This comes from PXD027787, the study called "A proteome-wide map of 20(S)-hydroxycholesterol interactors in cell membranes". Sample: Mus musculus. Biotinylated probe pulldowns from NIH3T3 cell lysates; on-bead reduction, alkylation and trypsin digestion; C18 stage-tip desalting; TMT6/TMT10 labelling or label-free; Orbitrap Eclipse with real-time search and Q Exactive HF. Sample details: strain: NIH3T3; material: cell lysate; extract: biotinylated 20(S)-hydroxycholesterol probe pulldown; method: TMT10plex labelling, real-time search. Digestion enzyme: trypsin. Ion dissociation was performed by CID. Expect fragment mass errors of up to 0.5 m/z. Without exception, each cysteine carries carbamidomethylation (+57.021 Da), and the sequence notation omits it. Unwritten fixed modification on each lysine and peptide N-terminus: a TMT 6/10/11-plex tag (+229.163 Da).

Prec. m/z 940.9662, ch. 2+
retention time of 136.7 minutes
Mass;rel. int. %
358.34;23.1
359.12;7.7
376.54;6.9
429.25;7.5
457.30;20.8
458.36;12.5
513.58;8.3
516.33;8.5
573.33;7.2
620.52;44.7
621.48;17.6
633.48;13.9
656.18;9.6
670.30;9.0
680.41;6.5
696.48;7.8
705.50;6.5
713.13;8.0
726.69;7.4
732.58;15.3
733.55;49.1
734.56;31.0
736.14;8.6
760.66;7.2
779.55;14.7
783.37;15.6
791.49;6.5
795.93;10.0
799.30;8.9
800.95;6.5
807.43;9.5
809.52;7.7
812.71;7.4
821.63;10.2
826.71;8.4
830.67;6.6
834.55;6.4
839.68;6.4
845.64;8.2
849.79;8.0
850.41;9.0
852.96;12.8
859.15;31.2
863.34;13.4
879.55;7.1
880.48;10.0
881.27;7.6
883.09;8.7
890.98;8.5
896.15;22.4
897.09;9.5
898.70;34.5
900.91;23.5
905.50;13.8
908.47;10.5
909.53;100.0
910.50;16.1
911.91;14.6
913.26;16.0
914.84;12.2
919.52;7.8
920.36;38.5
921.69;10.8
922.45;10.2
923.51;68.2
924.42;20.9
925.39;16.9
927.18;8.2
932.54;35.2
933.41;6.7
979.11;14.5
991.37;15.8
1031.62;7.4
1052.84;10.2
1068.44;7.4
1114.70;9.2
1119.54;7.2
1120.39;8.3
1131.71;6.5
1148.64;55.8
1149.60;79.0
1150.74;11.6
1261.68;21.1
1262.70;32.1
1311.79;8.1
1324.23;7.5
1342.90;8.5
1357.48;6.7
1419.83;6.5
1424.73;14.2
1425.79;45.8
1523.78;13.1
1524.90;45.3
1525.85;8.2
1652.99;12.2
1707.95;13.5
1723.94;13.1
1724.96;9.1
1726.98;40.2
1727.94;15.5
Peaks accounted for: 670.30: y5+ | 920.36: y7+ | 1148.64: y9+ | 1261.68: y10+ | 1424.73: y11+ | 713.13: y11++ | 1523.78: y12+ | 358.34: b1+ | 457.30: b2+ | 620.52: b3+ | 733.55: b4+ | 830.67: b5+ | 1131.71: y9-NH3+ | 812.71: b5-H2O+ | 1031.62: b7-NH3+ | 429.25: a2+ | 705.50: a4+ | 621.48: b3+ M+1
Proposed peptide: QVYLPMSYCYATR (0.99)
Error: +0.8 ppm
Share of listed intensity explained: 22%
Bonds covered: 7 of 12
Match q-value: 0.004
From protein: Lanosterol synthase (Lss, Q8BLN5)
Neutral mass: 1879.918 Da
Stretches of unproven order: S7-Y8, C9-R13